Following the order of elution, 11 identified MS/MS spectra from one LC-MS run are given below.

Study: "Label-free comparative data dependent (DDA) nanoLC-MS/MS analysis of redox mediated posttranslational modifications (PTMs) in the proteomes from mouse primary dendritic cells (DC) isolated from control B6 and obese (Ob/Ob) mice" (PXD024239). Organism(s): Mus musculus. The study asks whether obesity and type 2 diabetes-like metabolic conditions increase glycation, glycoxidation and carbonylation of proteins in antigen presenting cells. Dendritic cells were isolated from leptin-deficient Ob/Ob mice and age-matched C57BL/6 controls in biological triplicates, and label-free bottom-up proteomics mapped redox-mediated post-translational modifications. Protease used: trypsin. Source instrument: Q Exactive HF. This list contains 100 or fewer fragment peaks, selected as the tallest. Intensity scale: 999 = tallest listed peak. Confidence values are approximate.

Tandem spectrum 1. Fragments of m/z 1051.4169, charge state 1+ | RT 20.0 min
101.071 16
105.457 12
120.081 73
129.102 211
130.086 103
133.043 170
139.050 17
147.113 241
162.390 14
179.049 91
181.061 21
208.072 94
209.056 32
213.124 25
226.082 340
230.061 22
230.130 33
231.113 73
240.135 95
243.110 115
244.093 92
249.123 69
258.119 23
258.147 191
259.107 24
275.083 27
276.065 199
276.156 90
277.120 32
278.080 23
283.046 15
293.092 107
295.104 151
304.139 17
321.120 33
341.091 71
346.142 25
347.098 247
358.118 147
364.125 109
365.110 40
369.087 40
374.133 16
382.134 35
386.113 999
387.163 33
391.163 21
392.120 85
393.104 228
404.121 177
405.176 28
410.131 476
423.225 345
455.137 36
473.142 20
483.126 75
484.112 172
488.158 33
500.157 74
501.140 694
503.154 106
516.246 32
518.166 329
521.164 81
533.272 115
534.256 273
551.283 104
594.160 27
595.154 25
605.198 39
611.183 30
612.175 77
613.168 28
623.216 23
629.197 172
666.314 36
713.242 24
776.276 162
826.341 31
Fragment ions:
* 147.113 = y1 +K
* 276.156 = y2 +E
* 423.225 = y3 +F
* 551.283 = y4 +Q
* 666.314 = y5 +D
* 826.341 = y6 +C(cam)
* 226.082 = b2 +(pyro)-QN
* 386.113 = b3 +C(cam)
* 501.140 = b4 +D
* 629.197 = b5 +Q
* 776.276 = b6 +F
* 129.102 = y1-18
* 258.147 = y2-18
* 533.272 = y4-18
* 534.256 = y4-17
* 483.126 = b4-18
* 484.112 = b4-17
* 611.183 = b5-18
* 612.175 = b5-17
* 358.118 = a3
* 473.142 = a4
* 244.093 = internal DQ
* 249.123 = internal FE-28
* 259.107 = internal FE-18
* 275.083 = internal NC(cam)
* 276.065 = internal C(cam)D
* 277.120 = internal FE
* 391.163 = internal DQF
* 404.121 = internal C(cam)DQ
* 405.176 = internal QFE
* 518.166 = internal NC(cam)DQ
* 101.071 = Q immonium
* 120.081 = F immonium
* 133.043 = C(cam) immonium
Possible peptides:
- (pyro)-QNC(cam)DQFEK (99%)
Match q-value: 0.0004

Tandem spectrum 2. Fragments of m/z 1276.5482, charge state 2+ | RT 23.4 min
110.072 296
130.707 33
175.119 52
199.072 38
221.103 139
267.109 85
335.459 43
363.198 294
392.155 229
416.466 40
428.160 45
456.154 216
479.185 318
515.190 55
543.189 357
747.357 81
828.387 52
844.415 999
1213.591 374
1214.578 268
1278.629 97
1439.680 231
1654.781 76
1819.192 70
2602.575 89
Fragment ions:
* 175.119 = y1 +R
* 363.198 = y3 +ST
* 747.357 = y7
* 844.415 = y8 +P
* 1213.591 = y12
* 1439.680 = y14 +PE
* 1654.781 = y17 +GAS
* 456.154 = b3 +(ac)-M(ox)EH
* 543.189 = b4 +S
* 392.155 = b3-64
* 428.160 = a3
* 515.190 = a4
* 267.109 = internal EH
* 110.072 = H immonium
Possible peptides:
- (ac)-M(ox)EHSPEEGASPEPSGQPPATDSTR (90%)
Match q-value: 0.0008

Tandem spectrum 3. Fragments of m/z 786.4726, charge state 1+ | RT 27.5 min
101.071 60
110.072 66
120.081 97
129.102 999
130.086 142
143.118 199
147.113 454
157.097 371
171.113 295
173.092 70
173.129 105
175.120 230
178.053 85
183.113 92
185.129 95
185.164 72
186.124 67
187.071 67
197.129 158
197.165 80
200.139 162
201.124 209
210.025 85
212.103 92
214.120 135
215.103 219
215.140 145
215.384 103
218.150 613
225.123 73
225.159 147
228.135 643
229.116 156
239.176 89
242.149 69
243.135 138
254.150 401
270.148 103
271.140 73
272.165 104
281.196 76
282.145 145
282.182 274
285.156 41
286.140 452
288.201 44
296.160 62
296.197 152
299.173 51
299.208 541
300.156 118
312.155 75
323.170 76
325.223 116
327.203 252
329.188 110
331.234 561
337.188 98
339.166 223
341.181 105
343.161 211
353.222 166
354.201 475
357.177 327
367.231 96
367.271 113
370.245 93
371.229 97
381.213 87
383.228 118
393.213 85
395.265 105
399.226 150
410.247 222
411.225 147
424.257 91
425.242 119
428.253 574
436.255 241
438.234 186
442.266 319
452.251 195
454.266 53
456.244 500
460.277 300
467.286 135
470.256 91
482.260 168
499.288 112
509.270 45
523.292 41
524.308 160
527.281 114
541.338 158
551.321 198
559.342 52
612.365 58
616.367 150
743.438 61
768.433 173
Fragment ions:
* 147.113 = y1 +K
* 218.150 = y2 +A
* 331.234 = y3 +I
* 460.277 = y4 +E
* 559.342 = y5 +V
* 616.367 = y6 +G
* 171.113 = b2 +GL
* 228.135 = b3 +G
* 327.203 = b4 +V
* 456.244 = b5 +E
* 129.102 = y1-18
* 442.266 = y4-18
* 541.338 = y5-18
* 438.234 = b5-18
* 551.321 = b6-18
* 143.118 = a2
* 200.139 = a3
* 299.208 = a4
* 428.253 = a5
* 286.140 = internal GVE
* 399.226 = internal LGVE
Possible peptides:
- GLGVEIAK (99%)
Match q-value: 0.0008

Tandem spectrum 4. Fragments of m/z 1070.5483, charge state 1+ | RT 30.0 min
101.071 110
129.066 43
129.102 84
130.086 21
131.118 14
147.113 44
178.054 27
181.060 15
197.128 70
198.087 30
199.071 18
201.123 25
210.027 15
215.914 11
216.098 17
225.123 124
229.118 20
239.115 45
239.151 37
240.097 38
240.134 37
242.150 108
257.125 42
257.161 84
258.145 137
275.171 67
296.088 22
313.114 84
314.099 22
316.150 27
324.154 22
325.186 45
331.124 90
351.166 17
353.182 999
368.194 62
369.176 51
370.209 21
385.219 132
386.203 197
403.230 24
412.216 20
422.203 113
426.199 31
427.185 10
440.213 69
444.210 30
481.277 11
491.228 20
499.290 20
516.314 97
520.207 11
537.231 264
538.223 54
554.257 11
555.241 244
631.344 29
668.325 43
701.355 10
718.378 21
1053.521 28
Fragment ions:
* 147.113 = y1 +K
* 275.171 = y2 +Q
* 403.230 = y3 +Q
* 516.314 = y4 +L
* 631.344 = y5 +D
* 718.378 = y6 +S
* 225.123 = b2 +(pyro)-QL
* 353.182 = b3 +Q
* 440.213 = b4 +S
* 555.241 = b5 +D
* 668.325 = b6 +L
* 129.102 = y1-18
* 257.161 = y2-18
* 385.219 = y3-18
* 499.290 = y4-17
* 422.203 = b4-18
* 537.231 = b5-18
* 197.128 = a2
* 325.186 = a3
* 412.216 = a4
* 1053.521 = precursor-17
* 198.087 = internal QS-18
* 201.123 = internal DL-28
* 216.098 = internal QS
* 229.118 = internal DL
* 242.150 = internal LQ
* 257.125 = internal QQ
* 313.114 = internal QSD-18
* 316.150 = internal SDL
* 331.124 = internal QSD
* 370.209 = internal LQQ
* 444.210 = internal LQSD
* 101.071 = Q immonium
Possible peptides:
- (pyro)-QLQSDLQQK (99%)
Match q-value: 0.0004

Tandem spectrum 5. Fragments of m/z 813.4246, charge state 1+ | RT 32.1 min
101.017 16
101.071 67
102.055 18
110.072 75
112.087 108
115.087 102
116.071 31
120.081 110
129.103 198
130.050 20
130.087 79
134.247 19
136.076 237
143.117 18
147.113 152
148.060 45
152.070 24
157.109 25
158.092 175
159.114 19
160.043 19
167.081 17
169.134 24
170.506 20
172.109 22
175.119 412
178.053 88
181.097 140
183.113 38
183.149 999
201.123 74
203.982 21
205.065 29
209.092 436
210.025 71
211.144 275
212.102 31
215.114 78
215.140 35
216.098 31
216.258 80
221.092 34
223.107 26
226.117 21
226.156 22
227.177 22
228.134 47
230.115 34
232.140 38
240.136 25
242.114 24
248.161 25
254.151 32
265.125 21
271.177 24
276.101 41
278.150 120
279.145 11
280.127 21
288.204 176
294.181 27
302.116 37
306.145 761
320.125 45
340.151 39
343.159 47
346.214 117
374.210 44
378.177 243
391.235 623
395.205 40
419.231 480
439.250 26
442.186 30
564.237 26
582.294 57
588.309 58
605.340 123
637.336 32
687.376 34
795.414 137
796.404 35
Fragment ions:
* 175.119 = y1 +R
* 232.140 = y2 +G
* 395.205 = y3 +Y
* 605.340 = y5 +PL
* 209.092 = b2 +(pyro)-QP
* 306.145 = b3 +P
* 419.231 = b4 +L
* 582.294 = b5 +Y
* 157.109 = y1-18
* 588.309 = y5-17
* 181.097 = a2
* 278.150 = a3
* 391.235 = a4
* 795.414 = precursor-18
* 796.404 = precursor-17
* 374.210 = internal PLY
* 101.071 = Q immonium
* 112.087 = R-17 immonium
* 136.076 = Y immonium
Possible peptides:
- (pyro)-QPPLYGR (99%)
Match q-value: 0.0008

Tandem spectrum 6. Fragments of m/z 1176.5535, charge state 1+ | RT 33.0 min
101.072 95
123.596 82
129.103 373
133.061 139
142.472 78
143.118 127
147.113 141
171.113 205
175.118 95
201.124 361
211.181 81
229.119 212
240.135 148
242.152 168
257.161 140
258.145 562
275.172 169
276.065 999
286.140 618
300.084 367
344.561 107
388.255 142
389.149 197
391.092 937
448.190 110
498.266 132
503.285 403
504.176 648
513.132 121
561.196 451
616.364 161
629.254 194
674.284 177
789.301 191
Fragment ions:
* 147.113 = y1 +K
* 275.172 = y2 +Q
* 388.255 = y3 +I
* 503.285 = y4 +D
* 616.364 = y5 +I
* 171.113 = b2 +GL
* 286.140 = b3 +D
* 561.196 = b5 +C(cam)D
* 674.284 = b6 +I
* 789.301 = b7 +D
* 129.103 = y1-18
* 257.161 = y2-18
* 143.118 = a2
* 258.145 = a3
* 389.149 = internal LDC(cam)
* 391.092 = internal DC(cam)D
* 504.176 = internal LDC(cam)D
* 101.072 = Q immonium
Possible peptides:
- GLDC(cam)DIDIQK (99%)
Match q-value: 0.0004

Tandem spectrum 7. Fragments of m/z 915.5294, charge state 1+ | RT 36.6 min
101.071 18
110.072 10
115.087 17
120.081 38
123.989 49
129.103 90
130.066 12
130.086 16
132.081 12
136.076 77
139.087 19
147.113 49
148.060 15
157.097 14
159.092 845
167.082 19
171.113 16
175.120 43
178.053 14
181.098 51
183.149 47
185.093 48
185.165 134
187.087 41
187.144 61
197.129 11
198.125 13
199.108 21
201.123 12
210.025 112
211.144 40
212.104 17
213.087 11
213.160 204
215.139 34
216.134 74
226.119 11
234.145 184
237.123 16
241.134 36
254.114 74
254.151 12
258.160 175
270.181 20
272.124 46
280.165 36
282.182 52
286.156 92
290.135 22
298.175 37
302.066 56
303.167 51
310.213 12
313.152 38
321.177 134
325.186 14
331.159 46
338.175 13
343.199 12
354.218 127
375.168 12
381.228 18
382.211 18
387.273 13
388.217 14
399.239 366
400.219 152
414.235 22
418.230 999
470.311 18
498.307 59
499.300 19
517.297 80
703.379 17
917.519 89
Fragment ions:
* 147.113 = y1 +K
* 234.145 = y2 +S
* 321.177 = y3 +S
* 418.230 = y4 +P
* 517.297 = y5 +V
* 703.379 = y6 +W
* 213.160 = b2 +LV
* 399.239 = b3 +W
* 498.307 = b4 +V
* 129.103 = y1-18
* 216.134 = y2-18
* 303.167 = y3-18
* 400.219 = y4-18
* 185.165 = a2
* 470.311 = a4
* 157.097 = internal PS-28
* 167.082 = internal PS-18
* 185.093 = internal PS
* 197.129 = internal VP
* 254.114 = internal PSS-18
* 258.160 = internal VW-28
* 272.124 = internal PSS
* 286.156 = internal VW
* 159.092 = W immonium
Possible peptides:
- LVWVPSSK (99%)
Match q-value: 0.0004

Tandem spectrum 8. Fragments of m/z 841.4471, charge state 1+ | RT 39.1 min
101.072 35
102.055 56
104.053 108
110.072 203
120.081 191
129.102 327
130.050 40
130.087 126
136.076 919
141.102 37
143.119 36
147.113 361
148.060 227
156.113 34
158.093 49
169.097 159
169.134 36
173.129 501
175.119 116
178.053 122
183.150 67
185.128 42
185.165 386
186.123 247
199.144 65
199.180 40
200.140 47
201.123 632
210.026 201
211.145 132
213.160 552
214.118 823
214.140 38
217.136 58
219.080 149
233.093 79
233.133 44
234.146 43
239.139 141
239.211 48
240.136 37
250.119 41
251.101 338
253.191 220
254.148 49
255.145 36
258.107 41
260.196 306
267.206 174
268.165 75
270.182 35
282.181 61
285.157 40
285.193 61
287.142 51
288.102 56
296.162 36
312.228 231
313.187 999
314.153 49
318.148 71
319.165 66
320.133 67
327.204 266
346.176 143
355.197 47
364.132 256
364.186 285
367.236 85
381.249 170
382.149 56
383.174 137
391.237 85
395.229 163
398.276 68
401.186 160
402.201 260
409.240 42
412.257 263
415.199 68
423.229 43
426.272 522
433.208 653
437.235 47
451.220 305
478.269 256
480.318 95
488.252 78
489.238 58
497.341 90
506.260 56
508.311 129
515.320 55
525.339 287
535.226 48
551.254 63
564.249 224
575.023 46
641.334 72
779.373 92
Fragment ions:
* 147.113 = y1 +K
* 260.196 = y2 +I
* 391.237 = y3 +M
* 478.269 = y4 +S
* 641.334 = y5 +Y
* 201.123 = b2 +SL
* 364.186 = b3 +Y
* 451.220 = b4 +S
* 129.102 = y1-18
* 433.208 = b4-18
* 564.249 = b5-18
* 173.129 = a2
* 104.053 = M immonium
* 136.076 = Y immonium
Possible peptides:
- SLYSMIK (99%)
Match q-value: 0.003

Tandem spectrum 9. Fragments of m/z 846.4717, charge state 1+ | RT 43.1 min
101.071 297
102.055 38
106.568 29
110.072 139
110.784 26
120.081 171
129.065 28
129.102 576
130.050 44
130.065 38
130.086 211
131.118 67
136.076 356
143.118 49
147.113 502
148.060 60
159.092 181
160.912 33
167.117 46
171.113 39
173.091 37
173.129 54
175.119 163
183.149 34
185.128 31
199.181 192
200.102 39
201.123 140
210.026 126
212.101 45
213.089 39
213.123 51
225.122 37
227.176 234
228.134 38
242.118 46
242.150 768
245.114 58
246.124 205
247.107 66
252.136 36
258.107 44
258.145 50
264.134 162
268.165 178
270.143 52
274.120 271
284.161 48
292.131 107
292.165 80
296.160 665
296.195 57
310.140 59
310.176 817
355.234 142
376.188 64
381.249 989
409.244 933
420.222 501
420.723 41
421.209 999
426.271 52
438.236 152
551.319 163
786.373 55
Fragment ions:
* 147.113 = y1 +K
* 310.176 = y2 +Y
* 438.236 = y3 +Q
* 551.319 = y4 +L
* 296.160 = b3 +(pyro)-QAL
* 409.244 = b4 +L
* 129.102 = y1-18
* 292.165 = y2-18
* 420.222 = y3-18
* 268.165 = a3
* 381.249 = a4
* 355.234 = internal LLQ
* 426.271 = internal ALLQ
* 101.071 = Q immonium
* 136.076 = Y immonium
Possible peptides:
- (pyro)-QALLQYK (99%)
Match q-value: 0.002

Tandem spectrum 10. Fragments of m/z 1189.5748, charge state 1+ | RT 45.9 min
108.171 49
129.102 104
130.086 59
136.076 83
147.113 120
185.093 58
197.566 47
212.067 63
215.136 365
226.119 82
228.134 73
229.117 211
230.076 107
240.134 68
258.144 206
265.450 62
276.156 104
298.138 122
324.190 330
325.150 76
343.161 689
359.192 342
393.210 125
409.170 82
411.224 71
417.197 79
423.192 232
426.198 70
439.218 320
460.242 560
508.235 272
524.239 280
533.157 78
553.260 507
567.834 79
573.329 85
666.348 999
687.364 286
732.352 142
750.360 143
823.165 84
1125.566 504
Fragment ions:
* 147.113 = y1 +K
* 276.156 = y2 +E
* 423.192 = y3 +M(ox)
* 524.239 = y4 +T
* 324.190 = b3 +(pyro)-QVL
* 439.218 = b4 +D
* 553.260 = b5 +N
* 666.348 = b6 +L
* 129.102 = y1-18
* 258.144 = y2-18
* 359.192 = y3-64
* 460.242 = y4-64
* 687.364 = y6-64
* 750.360 = b7-17
* 411.224 = a4
* 343.161 = internal LDN
Possible peptides:
- (pyro)-QVLDNLTM(ox)EK (99%)
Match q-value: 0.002

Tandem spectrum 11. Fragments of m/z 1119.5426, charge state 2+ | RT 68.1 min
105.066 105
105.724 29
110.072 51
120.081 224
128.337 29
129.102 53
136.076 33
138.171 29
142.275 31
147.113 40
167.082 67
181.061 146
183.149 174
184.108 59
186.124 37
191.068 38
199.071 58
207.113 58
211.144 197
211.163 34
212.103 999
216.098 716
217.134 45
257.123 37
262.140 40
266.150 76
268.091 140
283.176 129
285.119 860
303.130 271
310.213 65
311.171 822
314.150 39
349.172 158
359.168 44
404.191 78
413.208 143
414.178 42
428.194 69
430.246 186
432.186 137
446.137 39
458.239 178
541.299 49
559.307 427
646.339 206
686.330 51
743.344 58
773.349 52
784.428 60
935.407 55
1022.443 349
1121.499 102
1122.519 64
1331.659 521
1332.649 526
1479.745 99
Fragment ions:
* 147.113 = y1 +K
* 262.140 = y2 +D
* 349.172 = y3 +S
* 559.307 = y5 +PL
* 646.339 = y6 +S
* 935.407 = y8 +C(cam)E
* 1022.443 = y9 +S
* 1331.659 = y12 +PLV
* 216.098 = b2 +SQ
* 303.130 = b3 +S
* 129.102 = y1-18
* 541.299 = y5-18
* 199.071 = b2-17
* 285.119 = b3-18
* 432.186 = b4-18
* 743.344 = b7-17
* 183.149 = internal PL-28
* 184.108 = internal PN-28
* 211.144 = internal PL
* 212.103 = internal PN
* 310.213 = internal PLV
* 311.171 = internal PNV
* 458.239 = internal FPNV
* 120.081 = F immonium
Possible peptides:
- SQSFPNVFPLVSC(cam)ESPLSDK (99%)
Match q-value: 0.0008